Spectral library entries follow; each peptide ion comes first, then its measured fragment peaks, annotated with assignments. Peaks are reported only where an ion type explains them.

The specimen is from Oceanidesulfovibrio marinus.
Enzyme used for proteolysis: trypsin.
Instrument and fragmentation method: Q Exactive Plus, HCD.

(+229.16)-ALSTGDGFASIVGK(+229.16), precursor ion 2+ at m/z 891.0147
120.0809	7	immonium F
230.1699	100	tag ion
273.2121	18	a1
301.2068	67	b1
376.2751	41	y1
386.2953	12	a2
414.2908	63	b2
433.2965	93	y2
473.3279	6	a3
501.3228	34	b3
532.3648	52	y3
602.3705	21	b4
645.4501	14	y4
659.3929	8	b5
732.4813	25	y5
774.4189	93	b6
803.5182	21	y6
831.4415	11	b7
882.0100	42	parent-H2O++
978.5113	15	b8
1007.6083	67	y8
1049.5481	16	b9
1118.5657	6	b10-H2O
1136.5796	14	b10
1179.6575	17	y10
1231.6525	9	b11-H2O
1249.6611	12	b11
1280.7043	13	y11
1348.7301	18	b12
1367.7357	23	y12
1480.8160	13	y13
Confidence: 99%

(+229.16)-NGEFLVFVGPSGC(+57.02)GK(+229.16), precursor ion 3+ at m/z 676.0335
120.0808	100	immonium F
155.0814	12	int. GP
157.0970	6	int. VG
185.0918	8	int. PS
219.1488	11	int. VF-CO
230.1698	30	tag ion
242.1131	8	int. GPS
247.1434	8	int. VF
376.2751	41	y1
417.7200	39	y6++
433.2962	33	y2
446.2302	31	y7++
530.2769	10	b3
593.3259	15	y3
650.3483	29	y4
737.3807	17	y5
790.4288	52	b5
834.4329	37	y6
889.4975	63	b6
891.4505	39	y7
1036.5653	26	b7
1135.6345	6	b8
Confidence: 99%

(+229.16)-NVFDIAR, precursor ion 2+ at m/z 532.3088
112.0872	9	immonium R-NH3
120.0808	15	immonium F
158.0922	20	y1-NH3
175.1188	94	y1
229.1292	19	y2-NH3
230.1699	49	tag ion
246.1554	6	y2
344.2124	19	b1
359.2393	100	y3
415.2858	8	a2
443.2805	17	b2
523.7970	7	parent-NH3++
590.3491	6	b3
621.3342	7	y5
705.3759	91	b4
720.4039	11	y6
818.4606	16	b5
889.4996	8	b6
Confidence: 99%